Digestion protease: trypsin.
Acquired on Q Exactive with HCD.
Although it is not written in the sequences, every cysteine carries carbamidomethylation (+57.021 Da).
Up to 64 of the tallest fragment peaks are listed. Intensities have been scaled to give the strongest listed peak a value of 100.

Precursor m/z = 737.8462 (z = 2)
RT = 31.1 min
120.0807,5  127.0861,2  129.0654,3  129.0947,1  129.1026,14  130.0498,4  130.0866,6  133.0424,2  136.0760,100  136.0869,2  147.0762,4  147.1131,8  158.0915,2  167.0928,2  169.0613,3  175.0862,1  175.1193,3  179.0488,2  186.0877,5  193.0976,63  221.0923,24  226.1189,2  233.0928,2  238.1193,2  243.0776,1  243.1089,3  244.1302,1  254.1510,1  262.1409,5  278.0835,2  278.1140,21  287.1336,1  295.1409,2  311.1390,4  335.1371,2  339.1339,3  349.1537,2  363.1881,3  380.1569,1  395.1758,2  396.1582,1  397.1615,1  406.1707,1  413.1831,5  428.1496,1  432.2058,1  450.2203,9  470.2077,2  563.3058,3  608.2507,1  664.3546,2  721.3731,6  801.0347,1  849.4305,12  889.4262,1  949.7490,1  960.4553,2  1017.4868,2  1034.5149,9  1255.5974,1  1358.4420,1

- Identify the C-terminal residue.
  Lysine, written K.

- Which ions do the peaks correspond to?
  y1 (147.1131); y2 (262.1409); y3 (363.1881); y4 (450.2203); y5 (563.3058); y6 (664.3546); y7 (721.3731); y9 (849.4305); y11 (1034.5149); b2 (221.0923); b3 (278.1140); y1-H2O (129.1026); y1-NH3 (130.0866); y2-H2O (244.1302); y4-H2O (432.2058); y11-NH3 (1017.4868); b6-H2O (608.2507); a2 (193.0976); int. GA (129.0654); int. GQ-CO (158.0915); int. GQ (186.0877); int. GQG (243.1089); int. GAGT (287.1336); int. YGQ (349.1537); int. GYGQ (406.1707); imm Y (136.0760)

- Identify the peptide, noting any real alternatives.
  GYGYGQGAGTLSTDK (99%)

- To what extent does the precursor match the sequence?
  A theoretical m/z of 737.8441 puts the error at +2.9 ppm.

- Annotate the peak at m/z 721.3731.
  m/z 721.3731 = y7; the last 7 residues (GTLSTDK), charge 1+.

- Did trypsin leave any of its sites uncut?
  None.

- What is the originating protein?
  Cysteine and glycine-rich protein 1 (CSRP1, P21291), residues 70 to 84.